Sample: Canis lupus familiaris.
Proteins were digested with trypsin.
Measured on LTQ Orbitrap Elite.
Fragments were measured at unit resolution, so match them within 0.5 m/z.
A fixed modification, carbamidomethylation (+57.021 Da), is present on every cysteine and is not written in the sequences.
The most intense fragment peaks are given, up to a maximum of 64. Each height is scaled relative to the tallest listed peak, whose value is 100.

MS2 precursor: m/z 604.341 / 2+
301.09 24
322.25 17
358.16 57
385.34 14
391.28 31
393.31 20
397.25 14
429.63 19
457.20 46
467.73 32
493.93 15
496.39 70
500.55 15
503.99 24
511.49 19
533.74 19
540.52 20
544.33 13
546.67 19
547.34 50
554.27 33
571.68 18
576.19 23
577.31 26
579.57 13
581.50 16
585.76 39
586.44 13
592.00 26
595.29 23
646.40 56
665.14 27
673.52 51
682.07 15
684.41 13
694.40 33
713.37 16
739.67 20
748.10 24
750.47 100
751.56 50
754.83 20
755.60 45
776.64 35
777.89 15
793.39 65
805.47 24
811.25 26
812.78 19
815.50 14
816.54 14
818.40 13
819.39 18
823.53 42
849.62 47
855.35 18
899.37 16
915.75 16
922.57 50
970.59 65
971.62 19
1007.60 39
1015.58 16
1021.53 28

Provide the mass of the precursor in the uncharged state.
That works out to 1206.667 Da: (m/z − 1.00728) × 2.

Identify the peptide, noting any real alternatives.
* SVVVESTLAFR [0.99]

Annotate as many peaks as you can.
322.25 y2 | 393.31 y3 | 694.40 y6 | 823.53 y7 | 922.57 y8 | 1021.53 y9 | 511.49 y9 2+ | 385.34 b4 | 815.50 b8 | 805.47 y7-H2O | 684.41 b7-H2O | 1015.58 b10-H2O | 595.29 precursor-H2O 2+